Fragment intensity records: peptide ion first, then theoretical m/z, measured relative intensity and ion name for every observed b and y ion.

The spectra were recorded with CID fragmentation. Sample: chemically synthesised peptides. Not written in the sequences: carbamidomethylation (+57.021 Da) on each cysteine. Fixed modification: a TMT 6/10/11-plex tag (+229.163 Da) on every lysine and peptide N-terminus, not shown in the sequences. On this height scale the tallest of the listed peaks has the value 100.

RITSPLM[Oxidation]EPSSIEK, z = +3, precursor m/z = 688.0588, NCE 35
344.221 7 b4++
376.276 32 y1+
445.263 36 y6++
449.290 18 b6++
505.318 68 y2+
522.807 18 b7++
587.329 89 b8++
600.403 4 b3+
618.402 29 y3+
635.855 18 b9++
679.371 4 b10++
705.434 32 y4+
722.887 21 b11++
779.429 18 b12++
792.466 25 y5+
843.950 18 b13++
889.519 100 y6+
897.572 14 b6+
1018.562 11 y7+
1044.607 7 b7+
1173.650 18 b8+

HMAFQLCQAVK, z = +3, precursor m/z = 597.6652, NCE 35
337.724 2 y4++
358.691 10 b4++
367.229 4 b1+
376.276 69 y1+
417.739 11 y5++
422.720 27 b5++
474.281 11 y6++
475.344 69 y2+
479.263 20 b6++
498.270 4 b2+
538.310 2 y7++
546.381 40 y3+
559.278 26 b7++
569.307 8 b3+
611.844 2 y8++
623.307 63 b8++
658.826 100 b9++
674.440 24 y4+
708.360 89 b10++
716.375 16 b4+
834.471 12 y5+
844.434 11 b5+
947.555 3 y6+
957.518 12 b6+
1117.548 3 b7+

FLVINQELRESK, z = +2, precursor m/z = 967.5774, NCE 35
376.276 25 y1+
377.239 50 b1+
463.308 37 y2+
490.323 94 b2+
495.793 2 y6++
559.822 2 y7++
589.391 100 b3+
592.350 21 y3+
616.843 5 y8++
671.906 6 b9++
673.385 5 y9++
702.475 56 b4+
722.920 14 y10++
736.427 13 b10++
748.451 21 y4+
779.462 25 y11++
816.518 29 b5+
861.536 82 y5+
944.577 39 b6+
990.578 17 y6+
1073.619 68 b7+
1118.637 18 y7+
1186.703 19 b8+
1232.680 83 y8+
1342.804 21 b9+
1345.764 100 y9+
1444.832 70 y10+
1471.847 45 b10+
1557.916 50 y11+
1558.879 46 b11+

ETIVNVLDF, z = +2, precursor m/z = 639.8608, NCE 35
281.113 26 y2+
394.197 49 y3+
493.266 7 y4+
573.345 23 b3+
607.309 21 y5+
672.413 40 b4+
706.377 12 y6+
786.456 47 b5+
885.524 100 b6+
998.608 56 b7+
1113.635 26 b8+

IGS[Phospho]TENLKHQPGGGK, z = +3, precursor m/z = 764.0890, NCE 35
343.254 4 b1+
376.276 2 y1+
400.276 4 b2+
433.297 2 y2+
455.259 2 y7++
490.319 3 y3+
547.340 5 y4+
633.888 10 y8++
644.393 100 y5+
668.322 1 b4+
690.430 8 y9++
691.378 14 b8++
747.451 13 y10++
772.451 5 y6+
797.364 2 b5+
811.973 7 y11++
823.937 65 b10++
862.496 33 y12++
872.463 1 b11++
900.974 1 b12++
909.510 10 y7+
911.407 3 b6+
945.996 1 y13++
974.506 2 y14++
1024.491 4 b7+

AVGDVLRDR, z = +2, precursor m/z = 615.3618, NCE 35
175.119 7 y1+
290.146 4 y2+
301.207 6 b1+
400.276 6 b2+
457.297 4 b3+
465.262 2 y8++
470.793 2 b7++
528.306 39 b8++
559.331 3 y4+
572.324 77 b4+
658.399 21 y5+
671.393 5 b5+
773.426 2 y6+
784.477 2 b6+
830.448 4 y7+
929.516 2 y8+
940.578 6 b7+
1055.605 100 b8+

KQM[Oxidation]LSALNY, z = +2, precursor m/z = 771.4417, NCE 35
531.823 11 b5++
567.277 37 y5+
587.428 5 b1+
623.883 58 b7++
680.905 100 b8++

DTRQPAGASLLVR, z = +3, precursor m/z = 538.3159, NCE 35
175.119 4 y1+
274.187 1 y2+
301.677 13 b3++
345.197 38 b1+
365.706 10 b4++
387.271 1 y3+
442.272 2 y9++
446.245 2 b2+
449.751 1 b6++
478.262 1 b7++
500.355 2 y4+
506.301 1 y10++
513.780 3 b8++
557.296 3 b9++
587.388 4 y5+
602.346 3 b3+
613.838 19 b10++
634.875 100 y12++
658.425 2 y6+
670.380 36 b11++
715.446 9 y7+
719.914 12 b12++
730.405 9 b4+
786.483 2 y8+
883.536 8 y9+
1011.595 3 y10+

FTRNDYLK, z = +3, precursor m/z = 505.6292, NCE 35
317.697 4 b3++
326.715 2 y3++
374.719 3 b4++
376.276 14 y1+
377.239 3 b1+
384.229 7 y4++
432.232 100 b5++
478.286 2 b2+
489.360 11 y2+
513.764 4 b6++
570.306 3 b7++
634.387 1 b3+
652.423 34 y3+
767.450 1 y4+
881.493 1 y5+

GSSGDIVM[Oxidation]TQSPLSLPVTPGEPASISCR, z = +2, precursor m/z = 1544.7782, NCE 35
535.266 1 y4+
622.298 2 y5+
633.304 20 b5+
746.388 6 b6+
790.388 25 y7+
845.457 11 b7+
919.430 1 y8+
976.452 4 y9+
992.492 4 b8+
1073.504 51 y10+
1093.540 2 b9+
1174.552 24 y11+
1221.598 7 b10+
1273.620 2 y12+
1308.630 12 b11+
1370.673 100 y13+
1483.757 11 y14+
1518.767 7 b13+
1570.789 11 y15+
1605.799 7 b14+
1683.873 2 y16+
1718.883 26 b15+
1780.926 19 y17+
1867.958 10 y18+
1915.004 10 b17+
1996.017 2 y19+

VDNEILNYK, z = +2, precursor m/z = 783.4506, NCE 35
329.239 19 b1+
376.276 32 y1+
444.266 100 b2+
539.339 38 y2+
558.308 18 b3+
619.335 2 y8++
653.382 59 y3+
687.351 77 b4+
766.466 72 y4+
800.435 44 b5+
879.550 49 y5+
913.519 42 b6+
1008.593 17 y6+
1027.562 33 b7+
1122.636 94 y7+
1190.625 18 b8+
1237.663 44 y8+

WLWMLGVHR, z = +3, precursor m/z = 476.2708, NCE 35
156.593 2 y2++
175.119 7 y1+
206.127 2 y3++
234.638 9 y4++
291.180 31 y5++
312.178 16 y2+
356.700 16 y6++
411.246 19 y3+
416.250 3 b1+
449.739 5 y7++
468.268 100 y4+
529.334 34 b2+
581.352 77 y5+
626.847 13 b8++
712.392 21 y6+
715.413 56 b3+
846.453 55 b4+
959.537 4 b5+
1016.559 4 b6+
1115.627 1 b7+

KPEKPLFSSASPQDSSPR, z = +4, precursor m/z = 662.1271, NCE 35
272.172 3 y2+
294.218 9 b1++
359.204 1 y3+
390.932 3 b4+++
393.691 23 y7++
407.265 4 b3++
437.207 4 y8++
446.236 37 y4+
460.978 6 b6+++
510.000 11 b7+++
539.011 13 b8+++
561.263 13 y5+
568.022 24 b9+++
585.894 13 b4++
587.428 5 b1+
591.701 46 b10+++
611.662 15 y15+++
620.711 100 b11+++
633.291 2 y12++
634.421 2 b5++
653.062 17 b12+++
654.676 7 y16+++
687.027 2 y17+++
689.321 9 y6+
689.833 3 y13++
690.963 3 b6++
695.749 8 b13+++
734.091 66 b14+++
763.102 4 b15+++
764.497 6 b7++
786.374 35 y7+
792.112 1 b16+++
808.013 3 b8++
813.523 1 b3+
824.463 6 b17+++
851.529 7 b9++
873.406 13 y8+
887.048 18 b10++
916.989 3 y15++
930.564 28 b11++
944.443 4 y9+
1030.036 16 y17++
1031.475 9 y10+
1100.633 2 b14++
1118.507 2 y11+

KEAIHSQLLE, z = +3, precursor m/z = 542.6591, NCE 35
261.145 3 y2+
450.800 2 b4++
455.753 100 y8++
519.329 9 b5++
562.845 5 b6++
626.874 16 b7++
683.416 15 b8++
739.958 6 b9++